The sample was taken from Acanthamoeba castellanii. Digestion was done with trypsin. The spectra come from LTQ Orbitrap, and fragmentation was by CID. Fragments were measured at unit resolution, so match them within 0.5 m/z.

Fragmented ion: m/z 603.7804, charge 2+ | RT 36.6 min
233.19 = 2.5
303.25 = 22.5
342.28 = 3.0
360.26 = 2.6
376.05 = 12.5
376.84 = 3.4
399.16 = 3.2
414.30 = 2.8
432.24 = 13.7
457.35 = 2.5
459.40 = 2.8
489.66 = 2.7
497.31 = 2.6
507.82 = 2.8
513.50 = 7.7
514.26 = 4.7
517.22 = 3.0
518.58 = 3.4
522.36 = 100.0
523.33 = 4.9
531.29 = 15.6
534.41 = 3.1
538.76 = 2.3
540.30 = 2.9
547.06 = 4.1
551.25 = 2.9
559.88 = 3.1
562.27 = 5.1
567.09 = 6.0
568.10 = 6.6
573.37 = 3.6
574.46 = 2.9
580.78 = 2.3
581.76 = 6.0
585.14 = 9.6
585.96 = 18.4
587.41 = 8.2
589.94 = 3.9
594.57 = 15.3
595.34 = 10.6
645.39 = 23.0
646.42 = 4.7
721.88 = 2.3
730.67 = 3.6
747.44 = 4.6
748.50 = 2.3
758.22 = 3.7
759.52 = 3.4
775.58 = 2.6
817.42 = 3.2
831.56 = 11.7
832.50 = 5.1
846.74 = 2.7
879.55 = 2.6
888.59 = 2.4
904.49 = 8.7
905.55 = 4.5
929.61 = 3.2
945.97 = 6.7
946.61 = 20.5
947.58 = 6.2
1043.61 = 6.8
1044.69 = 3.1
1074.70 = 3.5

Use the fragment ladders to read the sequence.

The precursor's neutral mass is 1205.546 Da, given m/z 603.7804 and charge 2+.

We read the y series from the C-terminus, starting from water plus a proton (19.018):
y2 303.25: +284.23 = possibly F + H, or H + M(+15.99), or K/Q + R (order not shown)
y3 432.24: +128.99 = E
y4 531.29: +99.05 = V
y5 645.39: +114.10 = N
y6 831.56: +186.17 = W
y7 946.61: +115.05 = D
y8 1043.61: +97.00 = P
From the final y ion to the full peptide (MH+): 162.94 = Y

b fragments, read from the N-terminus, starting with one proton (1.007):
b? 376.05: +375.04 = a gap, left open
b? 562.27: +186.22 = W
b? 775.58: +213.31 = possibly G + R, or N + V (order not shown)
b? 904.49: +128.91 = E
From: last b ion; to: whole peptide (MH+ - H2O); difference: 284.05 = possibly F + H, or H + M(+15.99), or K/Q + R (order not shown)

From these steps alone: YPDWNVE(284.23 Da).

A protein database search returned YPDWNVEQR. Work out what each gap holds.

284.23 Da is QR, whose residues add up to 284.160.
The whole peptide comes to 1205.547 Da, against 1205.546 measured.

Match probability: 99%
Annotation: a2 = 233.19, y2 = 303.25, b3 = 376.05, y3-H2O = 414.30, y3 = 432.24, y8++ = 522.36, y4 = 531.29, b4 = 562.27, precursor-H2O++ = 594.57, y5 = 645.39, y5 isotope = 646.42, b6 = 775.58, y6 = 831.56, y6 isotope = 832.50, b7 = 904.49, b7 isotope = 905.55, y7 = 946.61, y7 isotope = 947.58, y8 = 1043.61, y8 isotope = 1044.69